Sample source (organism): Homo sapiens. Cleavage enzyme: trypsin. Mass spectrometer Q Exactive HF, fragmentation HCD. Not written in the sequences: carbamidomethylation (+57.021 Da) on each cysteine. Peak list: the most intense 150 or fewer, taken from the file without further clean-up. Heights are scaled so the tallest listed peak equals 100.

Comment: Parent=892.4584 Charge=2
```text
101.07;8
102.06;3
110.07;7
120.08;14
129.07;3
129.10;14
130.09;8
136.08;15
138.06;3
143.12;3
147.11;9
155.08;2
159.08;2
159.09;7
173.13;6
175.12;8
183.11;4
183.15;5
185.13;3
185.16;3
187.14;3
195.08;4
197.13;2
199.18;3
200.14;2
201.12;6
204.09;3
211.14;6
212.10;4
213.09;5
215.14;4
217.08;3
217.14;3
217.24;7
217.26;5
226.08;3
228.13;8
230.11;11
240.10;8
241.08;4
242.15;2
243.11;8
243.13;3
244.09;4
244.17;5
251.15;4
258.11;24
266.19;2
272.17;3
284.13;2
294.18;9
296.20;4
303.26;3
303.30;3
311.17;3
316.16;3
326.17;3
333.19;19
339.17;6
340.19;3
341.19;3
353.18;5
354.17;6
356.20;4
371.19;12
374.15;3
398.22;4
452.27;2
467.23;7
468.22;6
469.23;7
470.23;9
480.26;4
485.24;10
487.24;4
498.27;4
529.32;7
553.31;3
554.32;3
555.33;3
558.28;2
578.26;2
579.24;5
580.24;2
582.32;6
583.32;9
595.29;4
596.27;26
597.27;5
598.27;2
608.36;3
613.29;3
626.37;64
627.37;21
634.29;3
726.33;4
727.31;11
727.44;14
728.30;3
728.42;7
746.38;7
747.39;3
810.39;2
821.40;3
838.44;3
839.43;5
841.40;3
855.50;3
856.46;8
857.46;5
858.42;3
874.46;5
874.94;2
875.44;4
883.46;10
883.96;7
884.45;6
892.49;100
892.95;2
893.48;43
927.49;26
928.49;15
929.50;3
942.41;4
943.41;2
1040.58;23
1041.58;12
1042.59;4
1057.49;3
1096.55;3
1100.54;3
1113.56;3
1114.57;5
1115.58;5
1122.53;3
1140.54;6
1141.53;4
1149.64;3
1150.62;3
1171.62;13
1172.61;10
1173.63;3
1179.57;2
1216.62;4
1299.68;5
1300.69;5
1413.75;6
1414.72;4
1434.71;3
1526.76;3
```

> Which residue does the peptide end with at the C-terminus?
Lysine [K].

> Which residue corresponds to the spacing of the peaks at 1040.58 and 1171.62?
Peak-to-peak difference 131.04; matches methionine (M), residue mass 131.04.

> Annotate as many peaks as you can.
147.11 (y1 +K); 333.19 (y2 +W); 529.32 (y4 +PV); 626.37 (y5 +P); 856.46 (y7 +ET); 927.49 (y8 +A); 1040.58 (y9 +L); 1171.62 (y10 +M); 1299.68 (y11 +Q); 1413.75 (y12 +N); 258.11 (b2 +QE); 371.19 (b3 +L); 485.24 (b4 +N); 613.29 (b5 +Q); 1057.49 (b9); 129.10 (y1-H2O); 130.09 (y1-NH3); 316.16 (y2-NH3); 838.44 (y7-H2O); 839.43 (y7-NH3); 240.10 (b2-H2O); 241.08 (b2-NH3); 353.18 (b3-H2O); 354.17 (b3-NH3); 467.23 (b4-H2O); 468.22 (b4-NH3); 595.29 (b5-H2O); 596.27 (b5-NH3); 726.33 (b6-H2O); 727.31 (b6-NH3); 1140.54 (b10-H2O); 1434.71 (b13-NH3); 101.07 (a1); 230.11 (a2); 883.46 (precursor-H2O^2); 185.13 (int LA); 197.13 (int PV); 200.14 (int LN-CO); 215.14 (int EL-CO); 228.13 (int LN); 243.11 (int NQ); 243.13 (int EL); 294.18 (int PPV); 374.15 (int NQM); 480.26 (int PPVW); 487.24 (int LNQM); 102.06 (immonium E); 159.09 (immonium W); 597.27 (b5-NH3 iso1); 627.37 (y5 iso1); 883.96 (precursor-H2O^2 iso1); 928.49 (y8 iso1); 929.50 (y8 iso2); 1041.58 (y9 iso1); 1042.59 (y9 iso2); 1141.53 (b10-H2O iso1); 1300.69 (y11 iso1)

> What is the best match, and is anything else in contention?
QELNQMLAETPPVWK - confident

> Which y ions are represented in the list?
y1, y2, y4, y5, y7, y8, y9, y10, y11 and y12.